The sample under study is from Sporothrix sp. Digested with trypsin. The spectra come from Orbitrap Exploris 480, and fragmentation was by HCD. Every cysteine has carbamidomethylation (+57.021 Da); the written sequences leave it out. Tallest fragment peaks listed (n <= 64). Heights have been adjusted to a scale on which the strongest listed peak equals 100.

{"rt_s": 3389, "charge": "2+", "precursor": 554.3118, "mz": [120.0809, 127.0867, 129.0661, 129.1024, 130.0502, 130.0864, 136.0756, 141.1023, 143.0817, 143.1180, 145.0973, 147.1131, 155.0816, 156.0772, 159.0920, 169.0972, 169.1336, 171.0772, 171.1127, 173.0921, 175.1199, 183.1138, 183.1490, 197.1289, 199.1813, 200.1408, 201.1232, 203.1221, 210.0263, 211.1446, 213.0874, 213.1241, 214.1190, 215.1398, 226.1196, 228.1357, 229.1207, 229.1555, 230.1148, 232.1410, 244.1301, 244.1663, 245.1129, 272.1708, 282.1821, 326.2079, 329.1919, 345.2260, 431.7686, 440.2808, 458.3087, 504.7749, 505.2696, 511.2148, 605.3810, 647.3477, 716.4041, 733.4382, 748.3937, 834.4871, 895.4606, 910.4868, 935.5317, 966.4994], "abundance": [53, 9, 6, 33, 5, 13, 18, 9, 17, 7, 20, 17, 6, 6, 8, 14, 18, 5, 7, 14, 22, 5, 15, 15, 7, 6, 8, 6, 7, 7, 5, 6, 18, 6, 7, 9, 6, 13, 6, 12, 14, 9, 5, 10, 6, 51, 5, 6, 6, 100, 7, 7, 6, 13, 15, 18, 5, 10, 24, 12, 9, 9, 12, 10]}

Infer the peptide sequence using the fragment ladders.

Precursor: m/z 554.3118; charge: 2+; neutral mass: 1106.609 Da.

y fragments, read from the C-terminus, starting with one water and one proton (19.018):
y1 175.1199: +156.1021 = R
y2 232.1410: +57.0211 = G
y3 345.2260: +113.0850 = L/I
y4 458.3087: +113.0827 = L/I
y5 605.3810: +147.0723 = F
y6 733.4382: +128.0572 = Q
y7 834.4871: +101.0489 = T
y8 935.5317: +101.0446 = T
Taking the last y ion from MH+ leaves 172.08 = a mass that would fit A + T

So far the sequence reads [172.08 Da]TTQFLLGR, with masses in place of the unread parts. Mass does not tell L from I, so L stands for either.

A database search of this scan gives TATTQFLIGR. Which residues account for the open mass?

172.08 Da is TA, whose residues add up to 172.085.
Its calculated mass is 1106.608 Da, and the precursor gives 1106.609.

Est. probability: 99%
Peak annotations: 175.1199: y1, 232.1410: y2, 345.2260: y3, 458.3087: y4, 605.3810: y5, 733.4382: y6, 834.4871: y7, 935.5317: y8, 173.0921: b2, 716.4041: y6-NH3, 155.0816: b2-H2O, 145.0973: a2, 120.0809: Imm-F